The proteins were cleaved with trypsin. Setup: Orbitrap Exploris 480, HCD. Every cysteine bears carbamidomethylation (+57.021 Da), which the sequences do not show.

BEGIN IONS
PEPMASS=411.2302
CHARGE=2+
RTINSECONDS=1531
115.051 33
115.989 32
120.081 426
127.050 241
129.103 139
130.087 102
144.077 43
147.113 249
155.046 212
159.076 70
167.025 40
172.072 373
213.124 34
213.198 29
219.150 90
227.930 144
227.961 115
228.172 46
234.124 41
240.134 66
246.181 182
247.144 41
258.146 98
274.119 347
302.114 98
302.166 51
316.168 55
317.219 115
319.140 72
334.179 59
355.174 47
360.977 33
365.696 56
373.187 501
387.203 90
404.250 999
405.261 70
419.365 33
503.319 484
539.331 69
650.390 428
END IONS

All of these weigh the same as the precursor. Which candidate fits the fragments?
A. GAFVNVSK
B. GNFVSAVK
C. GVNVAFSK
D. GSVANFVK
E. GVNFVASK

B
In terms of matched b and y ions, the counts are 1 for A, 8 for B, 1 for C, 2 for D and 2 for E.

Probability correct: 99%
What each peak is: y1 +K (147.11), y2 +V (246.18), y3 +A (317.22), y4 +S (404.25), y5 +V (503.32), y6 +F (650.39), b2 +GN (172.07), b3 +F (319.14), y1-H2O (129.10), y1-NH3 (130.09), y2-H2O (228.17), b2-NH3 (155.05), b3-NH3 (302.11), a2 (144.08), internal SA (159.08), internal FV-CO (219.15), internal VSA-H2O (240.13), internal FV (247.14), internal VSA (258.15), internal FVS-H2O (316.17), internal FVS (334.18), immonium F (120.08)